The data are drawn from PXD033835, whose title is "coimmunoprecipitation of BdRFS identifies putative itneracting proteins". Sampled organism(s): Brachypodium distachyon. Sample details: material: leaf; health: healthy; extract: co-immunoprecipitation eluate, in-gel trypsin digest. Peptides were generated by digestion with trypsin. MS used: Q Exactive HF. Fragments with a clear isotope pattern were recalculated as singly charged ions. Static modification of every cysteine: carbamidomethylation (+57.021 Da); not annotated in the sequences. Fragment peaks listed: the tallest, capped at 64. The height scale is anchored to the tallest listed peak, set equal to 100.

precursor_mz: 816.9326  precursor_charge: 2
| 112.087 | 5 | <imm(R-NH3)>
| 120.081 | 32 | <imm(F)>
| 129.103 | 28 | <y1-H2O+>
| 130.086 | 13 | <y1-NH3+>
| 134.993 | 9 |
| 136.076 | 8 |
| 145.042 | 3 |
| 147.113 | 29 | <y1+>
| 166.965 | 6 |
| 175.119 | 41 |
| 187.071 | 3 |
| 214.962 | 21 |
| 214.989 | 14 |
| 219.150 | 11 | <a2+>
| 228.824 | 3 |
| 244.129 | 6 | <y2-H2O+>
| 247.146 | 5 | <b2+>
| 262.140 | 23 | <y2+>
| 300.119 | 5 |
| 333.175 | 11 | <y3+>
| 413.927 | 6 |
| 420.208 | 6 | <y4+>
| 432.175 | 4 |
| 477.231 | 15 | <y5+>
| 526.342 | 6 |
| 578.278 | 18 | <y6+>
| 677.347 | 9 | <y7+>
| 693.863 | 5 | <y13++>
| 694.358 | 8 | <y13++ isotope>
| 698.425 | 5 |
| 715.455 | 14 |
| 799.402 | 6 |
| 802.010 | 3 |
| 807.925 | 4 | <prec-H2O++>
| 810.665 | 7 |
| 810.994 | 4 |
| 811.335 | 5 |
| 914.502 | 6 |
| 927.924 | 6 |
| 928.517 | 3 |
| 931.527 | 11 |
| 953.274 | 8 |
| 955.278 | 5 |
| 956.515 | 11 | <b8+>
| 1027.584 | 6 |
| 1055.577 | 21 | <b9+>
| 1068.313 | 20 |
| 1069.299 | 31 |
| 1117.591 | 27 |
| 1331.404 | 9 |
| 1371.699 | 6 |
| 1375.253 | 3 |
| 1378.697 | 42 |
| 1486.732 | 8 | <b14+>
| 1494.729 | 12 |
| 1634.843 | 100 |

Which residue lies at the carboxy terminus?
Lysine, symbol K.

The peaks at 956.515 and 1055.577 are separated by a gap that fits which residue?
Gap 99.062: valine (V), residue mass 99.068.

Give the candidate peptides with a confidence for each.
FVPRDELVVTGSADK
Conf.: 99%

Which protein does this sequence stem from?
Pre-mRNA-processing factor 19 (LOC100829617, I1I4J3), residues 271 to 285.